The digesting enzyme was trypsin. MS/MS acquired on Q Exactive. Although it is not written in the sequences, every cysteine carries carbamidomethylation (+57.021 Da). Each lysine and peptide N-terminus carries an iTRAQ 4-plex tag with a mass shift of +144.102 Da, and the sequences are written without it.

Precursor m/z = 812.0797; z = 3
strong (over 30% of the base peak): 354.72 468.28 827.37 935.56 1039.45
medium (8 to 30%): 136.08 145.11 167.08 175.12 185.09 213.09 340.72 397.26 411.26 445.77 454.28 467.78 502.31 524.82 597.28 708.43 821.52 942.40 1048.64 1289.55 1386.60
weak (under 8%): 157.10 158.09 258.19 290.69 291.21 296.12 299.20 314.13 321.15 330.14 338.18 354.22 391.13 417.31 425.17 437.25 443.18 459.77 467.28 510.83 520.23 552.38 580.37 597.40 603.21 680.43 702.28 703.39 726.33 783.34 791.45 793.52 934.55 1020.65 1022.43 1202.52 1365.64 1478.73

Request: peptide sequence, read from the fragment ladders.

The precursor at m/z 812.0797 with charge 3+ has a neutral mass of 2433.217 Da.

From a start of water plus a proton (19.018), the y ions read from the C-terminal end:
y1 175.12: +156.10 = R
y2 338.18: +163.06 = Y
y3 437.25: +99.07 = V
y4 597.28: +160.03 = C(+57.02)
y5 726.33: +129.05 = E
y6 827.37: +101.04 = T
y7 942.40: +115.03 = D
y8 1039.45: +97.05 = P
y9 1202.52: +163.07 = Y
y10 1289.55: +87.03 = S
y11 1386.60: +97.05 = P
From the last y ion up to MH+: 1047.62 = a gap, left open

b series, read from the N-terminus, starting from a proton (1.007):
b1 417.31: +416.30 = K(+144.10) with the terminal +144.10
b2 580.37: +163.06 = Y
b3 708.43: +128.06 = Q
b4 821.52: +113.09 = L/I
b5 935.56: +114.04 = N
b6 1048.64: +113.08 = L/I

The assignment is KYQLNLPSYPDTECVYR, and calculation gives its mass as 2433.224 Da. The mass differences alone cannot distinguish L from I.

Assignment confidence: 0.99
Ion assignments: 136.08 [imm Y], 145.11 [whole tag], 157.10 [int(PS-CO)], 158.09 [y1-NH3+], 167.08 [int(PS-H2O)], 175.12 [y1+], 185.09 [int(PS)], 213.09 [int(PD)], 290.69 [b2++], 296.12 [int(PDT-H2O)], 314.13 [int(PDT)], 321.15 [y2-NH3+], 338.18 [y2+], 354.72 [b3++], 391.13 [int(TEC)], 411.26 [b4++], 417.31 [b1+], 437.25 [y3+], 443.18 [int(PDTE)], 459.77 [b5-NH3++], 468.28 [b5++], 520.23 [y8++], 524.82 [b6++], 552.38 [a2+], 580.37 [b2+], 597.28 [y4+], 603.21 [int(PDTEC)], 680.43 [a3+], 702.28 [int(PDTECV)], 708.43 [b3+], 726.33 [y5+], 793.52 [a4+], 821.52 [b4+], 827.37 [y6+], 935.56 [b5+], 942.40 [y7+], 1020.65 [a6+], 1022.43 [y8-NH3+], 1039.45 [y8+], 1048.64 [b6+], 1202.52 [y9+], 1289.55 [y10+], 1386.60 [y11+]